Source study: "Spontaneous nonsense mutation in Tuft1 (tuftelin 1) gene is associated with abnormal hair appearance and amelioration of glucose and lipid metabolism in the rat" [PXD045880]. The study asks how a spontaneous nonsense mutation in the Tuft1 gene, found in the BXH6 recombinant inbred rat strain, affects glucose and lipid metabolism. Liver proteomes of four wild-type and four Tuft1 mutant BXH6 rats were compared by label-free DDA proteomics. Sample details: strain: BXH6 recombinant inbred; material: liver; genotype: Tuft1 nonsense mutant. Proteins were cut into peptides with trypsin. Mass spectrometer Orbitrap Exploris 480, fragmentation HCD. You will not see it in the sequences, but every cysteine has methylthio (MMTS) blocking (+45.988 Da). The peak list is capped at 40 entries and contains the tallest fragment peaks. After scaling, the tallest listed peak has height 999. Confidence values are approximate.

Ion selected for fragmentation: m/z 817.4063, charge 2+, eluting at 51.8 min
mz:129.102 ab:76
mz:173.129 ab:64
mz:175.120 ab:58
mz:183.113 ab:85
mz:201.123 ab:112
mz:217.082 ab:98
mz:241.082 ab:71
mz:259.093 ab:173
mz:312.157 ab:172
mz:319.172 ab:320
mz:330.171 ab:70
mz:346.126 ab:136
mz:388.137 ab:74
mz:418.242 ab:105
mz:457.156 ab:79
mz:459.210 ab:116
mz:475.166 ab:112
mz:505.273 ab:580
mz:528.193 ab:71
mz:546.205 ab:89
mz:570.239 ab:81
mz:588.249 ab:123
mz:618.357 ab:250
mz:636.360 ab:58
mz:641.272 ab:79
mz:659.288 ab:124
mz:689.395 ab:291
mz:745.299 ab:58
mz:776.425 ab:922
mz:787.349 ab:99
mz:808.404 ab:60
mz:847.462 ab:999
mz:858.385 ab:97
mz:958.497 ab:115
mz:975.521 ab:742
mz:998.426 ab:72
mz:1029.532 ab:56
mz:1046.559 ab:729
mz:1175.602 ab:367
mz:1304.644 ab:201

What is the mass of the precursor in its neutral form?
1632.798 Da [(m/z − 1.00728) × 2].

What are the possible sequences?
#1 LSEEEAQASAISVGSR - confident

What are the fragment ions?
y1 (175.120), y3 (319.172), y4 (418.242), y5 (505.273), y6 (618.357), y7 (689.395), y8 (776.425), y9 (847.462), y10 (975.521), y11 (1046.559), y12 (1175.602), y13 (1304.644), b2 (201.123), b4 (459.210), b5 (588.249), b6 (659.288), b7 (787.349), b8 (858.385), y10-NH3 (958.497), y11-NH3 (1029.532), b2-H2O (183.113), b3-H2O (312.157), b5-H2O (570.239), b6-H2O (641.272), a2 (173.129), prec-H2O²⁺ (808.404), SE internal (217.082), EE-H2O internal (241.082), EE internal (259.093), SEE internal (346.126), EEE internal (388.137), SEEE internal (475.166)

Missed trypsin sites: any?
There are none.

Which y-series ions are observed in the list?
y1, y3, y4, y5, y6, y7, y8, y9, y10, y11, y12 and y13.

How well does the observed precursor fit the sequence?
Error +1.6 ppm vs. calculated m/z 817.4050.